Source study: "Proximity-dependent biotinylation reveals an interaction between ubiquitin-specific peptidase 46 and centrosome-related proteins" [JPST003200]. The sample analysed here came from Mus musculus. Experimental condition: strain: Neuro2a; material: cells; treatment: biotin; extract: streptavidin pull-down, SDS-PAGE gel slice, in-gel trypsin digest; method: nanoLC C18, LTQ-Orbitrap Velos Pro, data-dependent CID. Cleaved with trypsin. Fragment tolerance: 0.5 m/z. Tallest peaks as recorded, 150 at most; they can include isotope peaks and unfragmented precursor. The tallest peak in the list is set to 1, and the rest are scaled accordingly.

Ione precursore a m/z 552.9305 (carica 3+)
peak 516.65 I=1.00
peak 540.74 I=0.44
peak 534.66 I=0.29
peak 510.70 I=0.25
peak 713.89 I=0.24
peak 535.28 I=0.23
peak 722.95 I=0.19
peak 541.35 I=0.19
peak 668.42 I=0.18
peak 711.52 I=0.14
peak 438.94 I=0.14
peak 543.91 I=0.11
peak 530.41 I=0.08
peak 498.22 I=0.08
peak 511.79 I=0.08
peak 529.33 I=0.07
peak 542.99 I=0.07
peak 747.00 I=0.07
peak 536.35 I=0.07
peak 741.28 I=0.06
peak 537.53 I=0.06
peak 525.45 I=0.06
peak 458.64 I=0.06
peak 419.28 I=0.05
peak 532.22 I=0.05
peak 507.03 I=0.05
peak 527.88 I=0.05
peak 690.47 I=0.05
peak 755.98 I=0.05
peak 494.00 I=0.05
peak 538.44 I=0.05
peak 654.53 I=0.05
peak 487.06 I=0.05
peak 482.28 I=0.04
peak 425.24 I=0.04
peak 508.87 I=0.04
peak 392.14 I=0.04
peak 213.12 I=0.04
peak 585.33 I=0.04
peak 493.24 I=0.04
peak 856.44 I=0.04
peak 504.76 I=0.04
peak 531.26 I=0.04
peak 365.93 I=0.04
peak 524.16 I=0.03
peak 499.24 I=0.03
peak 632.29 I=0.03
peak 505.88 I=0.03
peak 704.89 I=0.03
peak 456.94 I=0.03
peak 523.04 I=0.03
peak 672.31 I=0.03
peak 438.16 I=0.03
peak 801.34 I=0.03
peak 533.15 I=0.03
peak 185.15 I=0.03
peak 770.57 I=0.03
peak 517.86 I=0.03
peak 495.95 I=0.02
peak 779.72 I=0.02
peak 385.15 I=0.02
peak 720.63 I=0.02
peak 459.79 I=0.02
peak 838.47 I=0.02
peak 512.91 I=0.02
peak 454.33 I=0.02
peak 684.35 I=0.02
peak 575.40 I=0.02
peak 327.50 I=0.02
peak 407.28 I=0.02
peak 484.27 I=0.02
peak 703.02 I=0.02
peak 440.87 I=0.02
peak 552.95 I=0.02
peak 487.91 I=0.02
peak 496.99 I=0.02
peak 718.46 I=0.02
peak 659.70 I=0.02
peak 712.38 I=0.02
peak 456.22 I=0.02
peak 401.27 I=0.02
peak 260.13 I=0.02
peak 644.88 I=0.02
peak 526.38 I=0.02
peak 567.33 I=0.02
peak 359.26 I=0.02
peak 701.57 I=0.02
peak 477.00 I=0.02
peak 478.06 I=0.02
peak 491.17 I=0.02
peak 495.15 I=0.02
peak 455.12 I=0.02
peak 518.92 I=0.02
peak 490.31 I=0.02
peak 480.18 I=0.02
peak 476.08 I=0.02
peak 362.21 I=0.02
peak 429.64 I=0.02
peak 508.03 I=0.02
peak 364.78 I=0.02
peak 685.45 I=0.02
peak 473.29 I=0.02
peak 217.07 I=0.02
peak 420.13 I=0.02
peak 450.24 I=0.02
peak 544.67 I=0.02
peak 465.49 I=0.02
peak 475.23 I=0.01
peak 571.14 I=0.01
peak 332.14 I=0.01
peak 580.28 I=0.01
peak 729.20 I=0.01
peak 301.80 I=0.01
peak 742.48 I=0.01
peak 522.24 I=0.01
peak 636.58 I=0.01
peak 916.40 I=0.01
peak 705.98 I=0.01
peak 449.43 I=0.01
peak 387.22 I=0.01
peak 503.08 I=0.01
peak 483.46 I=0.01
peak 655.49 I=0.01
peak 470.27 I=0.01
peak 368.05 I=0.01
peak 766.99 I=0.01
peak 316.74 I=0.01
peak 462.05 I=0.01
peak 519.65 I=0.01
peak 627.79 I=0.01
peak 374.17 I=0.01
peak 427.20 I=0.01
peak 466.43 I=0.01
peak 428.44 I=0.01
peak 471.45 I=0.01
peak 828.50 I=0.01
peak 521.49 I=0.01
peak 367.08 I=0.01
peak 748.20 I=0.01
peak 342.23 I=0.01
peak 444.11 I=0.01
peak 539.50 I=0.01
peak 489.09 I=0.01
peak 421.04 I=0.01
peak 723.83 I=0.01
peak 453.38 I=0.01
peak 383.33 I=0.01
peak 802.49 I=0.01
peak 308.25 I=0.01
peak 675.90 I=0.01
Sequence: VLGDLSSEDGC(+57.02)TYLK
Reliability: 99%
Other contenders: none close
PTMs: carbamidomethylation on C11 | Elemental formula: C70H113N17O27S | Monoisotopic mass: 1655.7713 Da | Precursor mass error: -1.0 ppm | Explained intensity: 12% | Bonds covered: 9 of 14 | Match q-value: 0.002 | Organism: Mus musculus | Precursor neutral mass: 1655.770 Da
Ion assignments: 713.89 = y13-H2O++ | 722.95 = y13++ | 498.22 = b5+ | 741.28 = y6+ | 213.12 = b2+ | 585.33 = b6+ | 856.44 = y7+ | 499.24 = b5+ isotope | 672.31 = b7+ | 801.34 = b8+ | 385.15 = b4+ | 684.35 = y5+ | 260.13 = y2+ | 802.49 = b8+ isotope